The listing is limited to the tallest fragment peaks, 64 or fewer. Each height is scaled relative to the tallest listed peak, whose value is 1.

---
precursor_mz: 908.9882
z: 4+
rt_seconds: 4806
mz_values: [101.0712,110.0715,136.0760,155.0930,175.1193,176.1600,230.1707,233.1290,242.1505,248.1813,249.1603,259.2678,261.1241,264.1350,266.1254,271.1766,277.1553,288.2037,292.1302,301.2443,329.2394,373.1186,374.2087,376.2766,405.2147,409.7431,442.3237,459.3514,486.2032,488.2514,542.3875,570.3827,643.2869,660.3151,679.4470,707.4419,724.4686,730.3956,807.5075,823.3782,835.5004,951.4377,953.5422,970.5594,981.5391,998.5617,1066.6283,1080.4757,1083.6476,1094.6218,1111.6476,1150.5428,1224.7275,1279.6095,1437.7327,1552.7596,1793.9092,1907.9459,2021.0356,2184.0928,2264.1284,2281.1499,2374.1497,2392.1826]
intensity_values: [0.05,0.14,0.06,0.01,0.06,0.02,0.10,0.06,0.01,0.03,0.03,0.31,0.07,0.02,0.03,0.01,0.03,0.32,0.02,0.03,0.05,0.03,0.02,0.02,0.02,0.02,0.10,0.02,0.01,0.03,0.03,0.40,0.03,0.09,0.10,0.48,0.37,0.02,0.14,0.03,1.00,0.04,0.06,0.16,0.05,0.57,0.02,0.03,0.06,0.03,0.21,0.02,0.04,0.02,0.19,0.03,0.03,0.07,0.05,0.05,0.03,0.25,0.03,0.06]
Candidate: (tmt)-VLQHQYLLQPYLNIQDK(tmt)EQYPC(cam)DIR, 0.99
Modifications: a TMT 6/10/11-plex tag on the N-terminus, a TMT 6/10/11-plex tag on K17 and carbamidomethylation on C22
Formula: C159[13C]8H260N40[15N]2O46S
Monoisotopic mass: 3631.9227 Da
Error: +0.3 ppm
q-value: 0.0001
Source protein: Endospore coat-associated protein YheC (yheC, O07544)
Residues the ladder does not order: I14-Q15, P21-D23
Explained peaks: 175.1193: y1 | 288.2037: y2 | 660.3151: y5 | 823.3782: y6 | 951.4377: y7 | 1080.4757: y8 | 1437.7327: y9 | 1552.7596: y10 | 1793.9092: y12 | 1907.9459: y13 | 2021.0356: y14 | 2184.0928: y15 | 2281.1499: y16 | 329.2394: b1 | 442.3237: b2 | 570.3827: b3 | 707.4419: b4 | 835.5004: b5 | 998.5617: b6 | 1111.6476: b7 | 1224.7275: b8 | 271.1766: y2-NH3 | 643.2869: y5-NH3 | 2264.1284: y16-NH3 | 2392.1826: y17-NH3 | 409.7431: b5-NH3++ | 981.5391: b6-NH3 | 1094.6218: b7-NH3 | 301.2443: a1 | 542.3875: a3 | 679.4470: a4 | 807.5075: a5 | 1083.6476: a7 | 233.1290: int. PY-CO | 242.1505: int. LQ | 249.1603: int. YL-CO | 261.1241: int. PY | 264.1350: int. QY-CO | 266.1254: int. QH | 277.1553: int. YL | 292.1302: int. QY | 373.1186: int. PC(cam)D | 374.2087: int. PYL | 405.2147: int. QYL | 486.2032: int. PC(cam)DI | 488.2514: int. PYLN | 730.3956: int. QDK(tmt)E | 101.0712: Q immonium | 110.0715: H immonium | 136.0760: Y immonium | 230.1707: tag ion

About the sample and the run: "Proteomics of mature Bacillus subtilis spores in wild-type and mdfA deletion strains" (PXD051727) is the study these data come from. Sample species: Bacillus subtilis PY79. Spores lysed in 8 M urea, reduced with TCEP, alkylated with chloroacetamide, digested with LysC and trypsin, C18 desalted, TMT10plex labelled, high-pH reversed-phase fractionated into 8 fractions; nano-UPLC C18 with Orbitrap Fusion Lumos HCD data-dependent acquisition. The sample: strain: PY79; material: mature spores; extract: high pH reversed-phase peptide fraction; fraction: 6. Peptides were generated by digestion with trypsin.